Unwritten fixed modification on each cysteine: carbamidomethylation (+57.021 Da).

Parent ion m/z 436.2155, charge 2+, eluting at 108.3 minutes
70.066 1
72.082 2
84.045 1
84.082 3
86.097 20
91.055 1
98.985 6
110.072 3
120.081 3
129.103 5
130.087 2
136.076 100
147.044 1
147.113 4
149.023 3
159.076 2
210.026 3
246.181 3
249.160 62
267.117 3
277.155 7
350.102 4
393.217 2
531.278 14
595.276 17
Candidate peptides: {"YLSDM(ox)VK": "99%"}
Modifications: oxidation on M5
Molecular formula: C38H62N8O13S
Theoretical neutral mass: 870.4157 Da
Precursor mass error: +0.9 ppm
Explained intensity: 90%
Cleavages seen: 4 of 6
Protein's organism: Helicobacter pylori
Stretches of unproven order: Y1-L2, S3-D4
Matched peaks: 136.076 Imm-Y; 249.160 a(2); 86.097 Imm-L/I; 595.276 y(5); 531.278 y(5)-64; 277.155 b(2); 129.103 y(1)-18; 147.113 y(1); 350.102 internal-SDM(ox); 84.082 Imm-K-17; 246.181 y(2); 72.082 Imm-V; 393.217 y(3); 130.087 y(1)-17

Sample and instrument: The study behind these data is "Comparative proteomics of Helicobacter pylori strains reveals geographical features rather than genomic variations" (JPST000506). The sample: organism: Helicobacter pylori. Enzymatic digestion was performed using trypsin.